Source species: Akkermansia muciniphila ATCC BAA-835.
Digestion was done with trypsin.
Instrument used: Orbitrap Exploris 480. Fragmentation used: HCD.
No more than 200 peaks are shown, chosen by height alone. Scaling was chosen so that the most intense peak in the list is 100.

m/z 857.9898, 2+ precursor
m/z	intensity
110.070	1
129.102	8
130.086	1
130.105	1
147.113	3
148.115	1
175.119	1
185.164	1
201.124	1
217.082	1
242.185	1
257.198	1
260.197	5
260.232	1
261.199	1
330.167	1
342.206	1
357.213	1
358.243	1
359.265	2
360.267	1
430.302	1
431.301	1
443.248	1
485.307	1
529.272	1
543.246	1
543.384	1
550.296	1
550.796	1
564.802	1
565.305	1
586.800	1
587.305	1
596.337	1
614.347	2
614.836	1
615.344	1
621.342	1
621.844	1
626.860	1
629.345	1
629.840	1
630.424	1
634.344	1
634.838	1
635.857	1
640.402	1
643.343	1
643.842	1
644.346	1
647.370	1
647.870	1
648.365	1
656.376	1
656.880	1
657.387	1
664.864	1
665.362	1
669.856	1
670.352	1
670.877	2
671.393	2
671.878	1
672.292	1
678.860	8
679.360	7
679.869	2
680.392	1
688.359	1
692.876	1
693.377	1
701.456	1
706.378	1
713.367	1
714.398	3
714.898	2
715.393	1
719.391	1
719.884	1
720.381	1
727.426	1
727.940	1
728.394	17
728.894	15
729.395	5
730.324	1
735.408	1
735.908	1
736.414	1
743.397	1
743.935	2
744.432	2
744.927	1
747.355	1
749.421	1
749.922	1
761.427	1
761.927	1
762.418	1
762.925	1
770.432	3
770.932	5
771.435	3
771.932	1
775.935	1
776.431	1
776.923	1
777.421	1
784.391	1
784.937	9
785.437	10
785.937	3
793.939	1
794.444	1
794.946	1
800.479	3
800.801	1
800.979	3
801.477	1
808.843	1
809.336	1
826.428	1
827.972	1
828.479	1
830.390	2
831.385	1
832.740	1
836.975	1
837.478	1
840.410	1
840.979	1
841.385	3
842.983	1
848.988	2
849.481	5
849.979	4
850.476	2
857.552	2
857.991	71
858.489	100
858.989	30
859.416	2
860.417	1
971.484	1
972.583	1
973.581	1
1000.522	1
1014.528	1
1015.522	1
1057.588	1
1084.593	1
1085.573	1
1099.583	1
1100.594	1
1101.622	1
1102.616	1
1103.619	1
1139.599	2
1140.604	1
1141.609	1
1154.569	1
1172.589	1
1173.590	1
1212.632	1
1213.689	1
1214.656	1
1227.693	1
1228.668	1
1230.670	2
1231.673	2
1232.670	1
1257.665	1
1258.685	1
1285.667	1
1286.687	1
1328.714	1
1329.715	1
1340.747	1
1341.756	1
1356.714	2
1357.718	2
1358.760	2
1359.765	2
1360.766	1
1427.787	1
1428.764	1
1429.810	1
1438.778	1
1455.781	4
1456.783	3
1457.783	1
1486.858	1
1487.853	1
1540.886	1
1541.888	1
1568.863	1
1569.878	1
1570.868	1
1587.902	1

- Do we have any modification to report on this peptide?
  Nope.

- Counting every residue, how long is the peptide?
  Its length is 15 residues.

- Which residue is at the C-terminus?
  Lysine, K.

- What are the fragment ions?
  147.113 y1, 260.197 y2, 359.265 y3, 430.302 y4, 543.384 y5, 630.424 y6, 701.456 y7, 972.583 y9, 1101.622 y10, 1230.670 y11, 1358.760 y12, 1486.858 y13, 743.935 y13++, 800.479 y14++, 357.213 b3, 485.307 b4, 614.347 b5, 743.397 b6, 1014.528 b8, 1172.589 b10, 586.800 b10++, 1285.667 b11, 643.343 b11++, 1356.714 b12, 678.860 b12++, 1455.781 b13, 728.394 b13++, 1568.863 b14, 784.937 b14++, 129.102 y1-H2O, 130.086 y1-NH3, 242.185 y2-H2O, 1084.593 y10-NH3, 1340.747 y12-H2O, 670.877 y12-H2O++, 596.337 b5-H2O, 840.410 b7-H2O, 841.385 b7-NH3, 1154.569 b10-H2O, 669.856 b12-H2O++, 670.352 b12-NH3++, 719.391 b13-H2O++, 719.884 b13-NH3++, 775.935 b14-H2O++, 776.431 b14-NH3++, 201.124 a2, 715.393 a6, 1328.714 a12, 1427.787 a13, 848.988 prec-H2O++, 849.481 prec-NH3++, 857.991 prec++, 257.198 internal KK, 130.105 y1-H2O 13C, 148.115 y1 13C, 261.199 y2 13C, 360.267 y3 13C, 431.301 y4 13C, 587.305 b10++ 13C, 615.344 b5 13C, 643.842 b11++ 13C, 644.346 b11++ 13C2, 679.360 b12++ 13C, 720.381 b13-NH3++ 13C, 728.894 b13++ 13C, 729.395 b13++ 13C2, 744.432 y13++ 13C, 744.927 y13++ 13C2, 785.437 b14++ 13C, 785.937 b14++ 13C2, 800.979 y14++ 13C, 801.477 y14++ 13C2, 849.979 prec-NH3++ 13C, 850.476 prec-NH3++ 13C2, 858.489 prec++ 13C, 858.989 prec++ 13C2, 973.581 y9 13C, 1015.522 b8 13C, 1102.616 y10 13C, 1103.619 y10 13C2, 1173.590 b10 13C, 1231.673 y11 13C, 1232.670 y11 13C2, 1329.715 a12 13C, 1341.756 y12-H2O 13C, 1357.718 b12 13C, 1359.765 y12 13C, 1360.766 y12 13C2, 1456.783 b13 13C, 1457.783 b13 13C2, 1487.853 y13 13C, 1569.878 b14 13C

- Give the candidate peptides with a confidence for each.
  DIKKEEDRASLAVIK
P(correct): 0.99

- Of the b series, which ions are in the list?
  b3, b4, b5, b6, b8, b10, b11, b12, b13 and b14.

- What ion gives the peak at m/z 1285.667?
  The identity of the m/z 1285.667 peak is b11: the first 11 residues (DIKKEEDRASL), charge 1+.